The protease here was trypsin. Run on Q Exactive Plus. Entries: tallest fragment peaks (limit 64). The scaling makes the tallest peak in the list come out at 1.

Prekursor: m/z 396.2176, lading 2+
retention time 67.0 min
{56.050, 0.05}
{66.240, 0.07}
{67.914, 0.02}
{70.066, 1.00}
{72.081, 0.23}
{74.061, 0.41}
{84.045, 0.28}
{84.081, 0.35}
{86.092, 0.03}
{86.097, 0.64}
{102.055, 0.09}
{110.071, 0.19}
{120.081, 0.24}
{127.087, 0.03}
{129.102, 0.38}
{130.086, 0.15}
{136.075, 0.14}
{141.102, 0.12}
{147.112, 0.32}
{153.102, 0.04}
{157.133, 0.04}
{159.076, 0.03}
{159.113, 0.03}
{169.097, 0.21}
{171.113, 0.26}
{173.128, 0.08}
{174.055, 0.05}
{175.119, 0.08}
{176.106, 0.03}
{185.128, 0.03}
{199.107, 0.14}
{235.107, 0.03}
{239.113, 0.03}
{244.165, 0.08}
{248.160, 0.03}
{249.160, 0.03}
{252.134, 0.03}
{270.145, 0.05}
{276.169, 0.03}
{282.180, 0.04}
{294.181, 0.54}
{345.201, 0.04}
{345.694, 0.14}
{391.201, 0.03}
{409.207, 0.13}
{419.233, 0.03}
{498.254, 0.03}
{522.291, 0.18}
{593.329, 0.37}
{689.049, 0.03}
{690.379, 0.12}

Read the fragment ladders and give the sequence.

The neutral mass of the precursor (m/z 396.2176, 2+) is 790.421 Da.

y ladder, read from the C-terminal end, beginning with water plus a proton (19.018):
y1 147.112: +128.094 = K
y2 294.181: +147.069 = F
y3 409.207: +115.026 = maybe D
y4 522.291: +113.084 = L/I
y5 593.329: +71.038 = A
y6 690.379: +97.050 = P
Difference between MH+ and the last y ion: 101.05 = T

The b series goes from the N-terminus, and its starting value is a proton (1.007):
b2 199.107: +198.100 = a gap, perhaps P + T
b3 270.145: +71.038 = A
b5 498.254: +228.109 = a gap, perhaps D + L/I, or E + V, or M + P
Gap from the last b ion to MH+ - H2O: 275.16 = a gap, perhaps F + K

Reading, N- to C-terminus: TPAL<115.026>FK (unresolved stretches are given as masses). L stands for leucine or isoleucine, which have the same mass.

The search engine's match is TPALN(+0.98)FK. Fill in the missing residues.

Gap 115.026 -> N(+0.98) (115.027)
Calculated mass 790.423 Da; observed 790.421 Da.

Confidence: 0.99
Peak assignments: immonium P at 70.066 | a1 at 74.061 | immonium K-NH3 at 84.081 | immonium L/I at 86.097 | immonium F at 120.081 | y1-H2O at 129.102 | y1-NH3 at 130.086 | internal PA-CO at 141.102 | y1 at 147.112 | internal AL-CO at 157.133 | internal PA at 169.097 | a2 at 171.113 | internal AL at 185.128 | b2 at 199.107 | b3-H2O at 252.134 | b3 at 270.145 | y2-H2O at 276.169 | internal PAL at 282.180 | y2 at 294.181 | y6++ at 345.694 | y3 at 409.207 | b5 at 498.254 | y4 at 522.291 | y5 at 593.329 | y6 at 690.379